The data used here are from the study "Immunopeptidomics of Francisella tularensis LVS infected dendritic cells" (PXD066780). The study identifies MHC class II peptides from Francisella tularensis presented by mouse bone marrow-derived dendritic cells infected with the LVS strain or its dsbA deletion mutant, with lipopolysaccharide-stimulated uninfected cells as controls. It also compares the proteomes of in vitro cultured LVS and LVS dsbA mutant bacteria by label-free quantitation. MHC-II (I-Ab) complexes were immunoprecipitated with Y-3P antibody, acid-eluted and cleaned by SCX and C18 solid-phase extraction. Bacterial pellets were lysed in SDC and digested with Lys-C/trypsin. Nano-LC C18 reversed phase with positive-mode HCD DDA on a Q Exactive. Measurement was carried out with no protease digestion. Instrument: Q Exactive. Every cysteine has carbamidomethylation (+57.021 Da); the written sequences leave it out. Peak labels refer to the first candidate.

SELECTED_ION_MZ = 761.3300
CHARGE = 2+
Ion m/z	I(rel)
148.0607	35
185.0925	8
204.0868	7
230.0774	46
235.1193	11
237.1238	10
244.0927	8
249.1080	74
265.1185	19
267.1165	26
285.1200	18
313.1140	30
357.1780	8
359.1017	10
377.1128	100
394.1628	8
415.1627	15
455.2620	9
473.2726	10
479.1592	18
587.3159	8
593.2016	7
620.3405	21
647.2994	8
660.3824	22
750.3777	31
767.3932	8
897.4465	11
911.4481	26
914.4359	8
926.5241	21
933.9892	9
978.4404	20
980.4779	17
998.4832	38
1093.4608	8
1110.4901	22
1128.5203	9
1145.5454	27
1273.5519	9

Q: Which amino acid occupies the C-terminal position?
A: It is glutamate (E).

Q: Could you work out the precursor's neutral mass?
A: In daltons, 1520.645, from (m/z − 1.00728) × 2.

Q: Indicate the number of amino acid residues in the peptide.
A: 13 amino acid residues.

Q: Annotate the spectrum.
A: 148.06: y1, 249.11: y2, 767.39: y6, 911.45: y8, 998.48: y9, 1145.55: y10, 230.08: b2, 377.11: b3, 1110.49: b10, 1273.55: b11, 394.16: y3-H2O, 980.48: y9-H2O, 1128.52: y10-NH3, 313.11: b3-CH4SO, 359.10: b3-H2O, 593.20: b5-H2O, 978.44: b9-H2O, 1093.46: b10-NH3, 237.12: YT-CO internal, 265.12: YT internal

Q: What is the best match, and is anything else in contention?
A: DNM[Oxidation]FSGSKINYTE
Match confidence: secure
Alternatives: n/a

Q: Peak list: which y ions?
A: y1, y2, y6, y8, y9 and y10.

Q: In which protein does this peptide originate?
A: Glucose-6-phosphate isomerase (Gpi, P06745, Mus musculus), residues 82 to 94; the same sequence is also encoded elsewhere (other genes: 1).

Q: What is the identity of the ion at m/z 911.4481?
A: Assignment for m/z 911.4481: y8, i.e. the last 8 residues (GSKINYTE), charge 1+.